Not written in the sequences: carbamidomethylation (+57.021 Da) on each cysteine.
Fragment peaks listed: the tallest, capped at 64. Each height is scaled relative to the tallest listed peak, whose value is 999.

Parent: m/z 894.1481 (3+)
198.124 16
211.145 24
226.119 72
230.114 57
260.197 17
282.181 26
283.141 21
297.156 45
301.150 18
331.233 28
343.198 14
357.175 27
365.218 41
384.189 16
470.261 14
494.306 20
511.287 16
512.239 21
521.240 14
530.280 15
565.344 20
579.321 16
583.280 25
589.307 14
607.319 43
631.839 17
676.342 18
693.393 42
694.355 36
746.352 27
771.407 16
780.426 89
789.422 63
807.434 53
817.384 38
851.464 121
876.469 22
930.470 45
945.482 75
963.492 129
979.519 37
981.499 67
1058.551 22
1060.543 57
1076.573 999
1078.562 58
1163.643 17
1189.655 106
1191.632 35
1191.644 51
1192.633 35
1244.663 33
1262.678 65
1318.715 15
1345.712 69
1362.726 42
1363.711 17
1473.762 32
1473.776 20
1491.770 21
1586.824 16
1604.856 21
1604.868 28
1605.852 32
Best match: ELNIHSISSPLATQLPQASGAAYALK (confidence 0.99)
Elemental formula: C119H194N32O38
Monoisotopic mass: 2679.4232 Da
Bond coverage: 19 of 25
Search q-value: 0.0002
Source protein: 2-oxoisovalerate dehydrogenase subunit alpha (BJF96_g2727, A0A2J8DCG2)
Protein positions: 194-219
Protein's organism: Verticillium dahliae
Neutral mass: 2679.422 Da
Order taken from the database: E1-N3, G20-A21, A22-Y23, L25-K26
Marked peaks: 198.124: int PQ-CO | 211.145: int PL | 226.119: int PQ | 230.114: int TQ | 260.197: y2 | 282.181: int PLA | 283.141: int ATQ-H2O | 297.156: int PQA | 301.150: int ATQ | 331.233: y3 | 343.198: int TQL | 357.175: b3 | 384.189: int PQAS | 470.261: b4 | 511.287: int PLATQ | 530.280: y11-NH3^2+ | 565.344: y5 | 579.321: a5 | 589.307: b5-H2O | 607.319: b5 | 631.839: b12^2+ | 676.342: b6-H2O | 693.393: y7 | 694.355: b6 | 780.426: y8 | 789.422: b7-H2O | 807.434: b7 | 851.464: y9 | 876.469: b8-H2O | 963.492: b9-H2O | 979.519: y10 | 981.499: b9 | 1058.551: b21^2+ | 1060.543: b10-H2O | 1076.573: y11 | 1078.562: b10 | 1163.643: a11 | 1189.655: y12 | 1191.632: b11 | 1192.633: b11 13C | 1244.663: b12-H2O | 1262.678: b12 | 1345.712: b13-H2O | 1363.711: b13 | 1473.776: b14-H2O | 1491.770: b14 | 1604.868: b15

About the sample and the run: Source organism: Verticillium dahliae JR2. The sample: strain: JR2; material: mycelium; medium: simulated xylem medium; time: 2 days; extract: GFP pull-down eluate. Cleaved with trypsin. For these measurements the instrument was Q Exactive HF. Fragment m/z values are singly charged equivalents where a charge could be assigned, and as recorded otherwise.